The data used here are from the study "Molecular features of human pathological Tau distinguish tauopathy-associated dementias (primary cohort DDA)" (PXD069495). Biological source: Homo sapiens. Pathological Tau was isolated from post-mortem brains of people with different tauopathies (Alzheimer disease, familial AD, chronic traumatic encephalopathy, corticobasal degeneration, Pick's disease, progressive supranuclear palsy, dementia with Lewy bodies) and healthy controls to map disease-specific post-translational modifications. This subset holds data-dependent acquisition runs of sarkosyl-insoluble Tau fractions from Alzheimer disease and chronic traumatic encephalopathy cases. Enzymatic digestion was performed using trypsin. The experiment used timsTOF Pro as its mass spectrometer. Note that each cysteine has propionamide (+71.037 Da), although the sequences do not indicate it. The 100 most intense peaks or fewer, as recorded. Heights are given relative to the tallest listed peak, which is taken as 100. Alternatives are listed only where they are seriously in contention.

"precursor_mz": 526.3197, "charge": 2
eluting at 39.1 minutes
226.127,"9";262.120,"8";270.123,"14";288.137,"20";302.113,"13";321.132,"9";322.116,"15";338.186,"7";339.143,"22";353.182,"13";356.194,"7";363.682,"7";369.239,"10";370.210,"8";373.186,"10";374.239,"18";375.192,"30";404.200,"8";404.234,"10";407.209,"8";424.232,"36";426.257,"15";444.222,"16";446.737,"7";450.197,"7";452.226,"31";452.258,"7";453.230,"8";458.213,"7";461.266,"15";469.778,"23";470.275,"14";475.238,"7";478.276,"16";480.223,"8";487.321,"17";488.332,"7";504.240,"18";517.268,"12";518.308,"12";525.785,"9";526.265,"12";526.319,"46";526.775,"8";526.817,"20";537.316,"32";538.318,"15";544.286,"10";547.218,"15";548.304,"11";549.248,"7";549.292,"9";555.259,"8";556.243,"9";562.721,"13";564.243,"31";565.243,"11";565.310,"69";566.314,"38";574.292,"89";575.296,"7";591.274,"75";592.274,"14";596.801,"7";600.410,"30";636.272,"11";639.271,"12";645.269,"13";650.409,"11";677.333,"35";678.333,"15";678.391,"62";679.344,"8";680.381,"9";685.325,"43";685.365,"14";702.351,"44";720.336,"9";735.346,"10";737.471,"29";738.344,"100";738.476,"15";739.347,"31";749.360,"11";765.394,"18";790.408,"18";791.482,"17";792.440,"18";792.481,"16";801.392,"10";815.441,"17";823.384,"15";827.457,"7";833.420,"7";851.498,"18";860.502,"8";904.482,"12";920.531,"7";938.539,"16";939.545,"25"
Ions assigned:
374.239 y3
487.321 y4
600.410 y5
737.471 y6
369.239 y6++
851.498 y7
426.257 y7++
938.539 y8
469.778 y8++
452.226 b4
565.310 b5
678.391 b6
791.482 b7
920.531 y8-H2O
461.266 y8-NH3++
424.232 a4
537.316 a5
526.319 precursor++
321.132 int SNH-H2O
339.143 int SNH
478.276 int NHLI
453.230 b4 iso1
470.275 y8++ iso1
526.817 precursor++ iso1
538.318 a5 iso1
566.314 b5 iso1
738.476 y6 iso1
792.481 b7 iso1
Leading candidate: ISNHLILNK
How sure: almost certain
Modified residues: none
Molecular formula: C47H82N14O13
Monoisotopic mass: 1050.6186 Da
Explained intensity: 36%
Bonds covered: 7 of 8
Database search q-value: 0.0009
Cleavage: one end was not made by the enzyme